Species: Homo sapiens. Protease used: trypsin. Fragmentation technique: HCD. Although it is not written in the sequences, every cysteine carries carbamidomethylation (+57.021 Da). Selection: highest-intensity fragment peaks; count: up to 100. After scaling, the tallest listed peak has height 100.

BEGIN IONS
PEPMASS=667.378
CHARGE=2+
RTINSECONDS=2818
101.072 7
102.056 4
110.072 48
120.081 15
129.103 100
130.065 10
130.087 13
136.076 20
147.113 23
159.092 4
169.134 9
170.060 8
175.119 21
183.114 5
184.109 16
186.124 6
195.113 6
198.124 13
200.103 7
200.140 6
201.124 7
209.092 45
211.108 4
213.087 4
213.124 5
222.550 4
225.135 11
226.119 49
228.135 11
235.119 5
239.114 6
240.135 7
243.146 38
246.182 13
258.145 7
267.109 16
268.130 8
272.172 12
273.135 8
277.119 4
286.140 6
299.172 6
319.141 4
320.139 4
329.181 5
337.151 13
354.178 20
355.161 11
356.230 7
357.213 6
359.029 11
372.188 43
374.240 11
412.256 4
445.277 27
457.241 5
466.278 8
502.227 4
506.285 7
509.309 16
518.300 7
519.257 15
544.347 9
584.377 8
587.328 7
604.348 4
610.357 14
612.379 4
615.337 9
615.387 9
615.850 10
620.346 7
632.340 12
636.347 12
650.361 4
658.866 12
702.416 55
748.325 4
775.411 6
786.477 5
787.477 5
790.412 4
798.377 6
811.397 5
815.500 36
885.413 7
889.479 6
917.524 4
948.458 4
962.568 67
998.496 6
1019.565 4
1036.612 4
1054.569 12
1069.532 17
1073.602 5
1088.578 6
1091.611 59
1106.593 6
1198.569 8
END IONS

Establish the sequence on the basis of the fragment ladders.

Precursor m/z 667.378 at 2+ works out to 1332.741 Da neutral mass.

y series, read from the C-terminus, beginning at water plus a proton (19.018):
y1 147.113: +128.095 = K
y2 246.182: +99.069 = V
y3 374.240: +128.058 = Q
y4 445.277: +71.037 = A
y5 544.347: +99.070 = V
y6 615.387: +71.040 = A
y7 702.416: +87.029 = S
y8 815.500: +113.084 = L/I
y9 962.568: +147.068 = F
y10 1091.611: +129.043 = E
What remains between the final y ion and the whole peptide (MH+)? 242.14 = a gap (could be E + L/I, or K + N, in either order)

Beginning at a proton (1.007), read the b ions from the N-terminus:
b2 243.146: +242.139 = a gap (could be E + L/I, or K + N, in either order)
b3 372.188: +129.042 = E
b4 519.257: +147.069 = F
b5 632.340: +113.083 = L/I
b7 790.412: +158.072 = a gap (could be A + S, or G + T, in either order)
b8 889.479: +99.067 = V
b10 1088.578: +199.099 = a gap (could be A + Q, in either order)
Final b -> MH+ less water: 227.16 = a gap (could be K + V, in either order)

Sequence with mass gaps: (242.139 Da)EFLSAVAQVK. L = Leu or Ile.

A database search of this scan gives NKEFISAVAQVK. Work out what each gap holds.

242.139 = NK (calculated 242.138)
Whole peptide: calculated 1332.740 Da, measured 1332.741.

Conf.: confident
Assignments: y1 = 147.113, y2 = 246.182, y3 = 374.240, y4 = 445.277, y5 = 544.347, y6 = 615.387, y7 = 702.416, y8 = 815.500, y9 = 962.568, y10 = 1091.611, y11++ = 610.357, b2 = 243.146, b3 = 372.188, b4 = 519.257, b5 = 632.340, b7 = 790.412, b8 = 889.479, b10 = 1088.578, y1-H2O = 129.103, y1-NH3 = 130.087, y3-H2O = 356.230, y3-NH3 = 357.213, y10-H2O = 1073.602, b2-H2O = 225.135, b2-NH3 = 226.119, b3-H2O = 354.178, b3-NH3 = 355.161, b4-NH3 = 502.227, a5 = 604.348, precursor-NH3++ = 658.866, int IS-H2O = 183.114, int AQ = 200.103, int QV-CO = 200.140, int IS = 201.124, int QV = 228.135, int KE-H2O = 240.135, int KE = 258.145, int EF = 277.119, int VAQ = 299.172, int SAVA = 329.181, int KEFI = 518.300, Imm-Q = 101.072, Imm-E = 102.056, Imm-F = 120.081